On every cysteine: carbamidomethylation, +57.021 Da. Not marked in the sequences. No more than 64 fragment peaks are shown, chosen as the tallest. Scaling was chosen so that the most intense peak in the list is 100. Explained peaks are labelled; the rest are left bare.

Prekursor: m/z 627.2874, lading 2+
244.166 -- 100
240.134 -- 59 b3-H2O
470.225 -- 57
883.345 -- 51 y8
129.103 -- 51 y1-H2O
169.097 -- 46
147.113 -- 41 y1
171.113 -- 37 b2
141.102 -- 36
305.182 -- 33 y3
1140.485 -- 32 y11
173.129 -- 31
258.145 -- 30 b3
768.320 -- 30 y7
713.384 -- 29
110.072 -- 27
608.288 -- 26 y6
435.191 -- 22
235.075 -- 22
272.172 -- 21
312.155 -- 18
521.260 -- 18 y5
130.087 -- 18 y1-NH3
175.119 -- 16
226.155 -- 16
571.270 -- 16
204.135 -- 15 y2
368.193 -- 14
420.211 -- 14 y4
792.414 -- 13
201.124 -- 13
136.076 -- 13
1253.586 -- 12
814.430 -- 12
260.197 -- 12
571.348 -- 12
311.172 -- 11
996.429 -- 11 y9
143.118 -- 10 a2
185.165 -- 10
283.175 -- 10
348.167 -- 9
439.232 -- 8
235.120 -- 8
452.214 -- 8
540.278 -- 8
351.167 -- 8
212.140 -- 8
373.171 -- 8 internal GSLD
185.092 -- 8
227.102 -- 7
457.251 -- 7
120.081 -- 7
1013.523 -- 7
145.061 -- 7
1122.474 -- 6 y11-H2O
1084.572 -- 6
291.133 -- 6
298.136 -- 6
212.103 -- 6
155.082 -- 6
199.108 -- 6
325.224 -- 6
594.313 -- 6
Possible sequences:
1. IGSLDCSTDTGK	near certain, 99%
Modified residues: only the fixed ones | Formula: C49H84N14O22S | Bond coverage: 11 of 11 | Order not fixed by the main ion series: none

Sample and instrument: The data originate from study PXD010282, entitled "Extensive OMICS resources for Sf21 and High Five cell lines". The study's record names Spodoptera frugiperda and Trichoplusia ni. Recorded for this sample: strain: Sf21; material: cells; extract: tryptic peptides, high pH reversed-phase prefractionated; method: MaxQuant Andromeda peak list, HCD FTMS. Digestion: trypsin. Processing: isotope clusters collapsed and converted to charge 1; other peaks left as measured.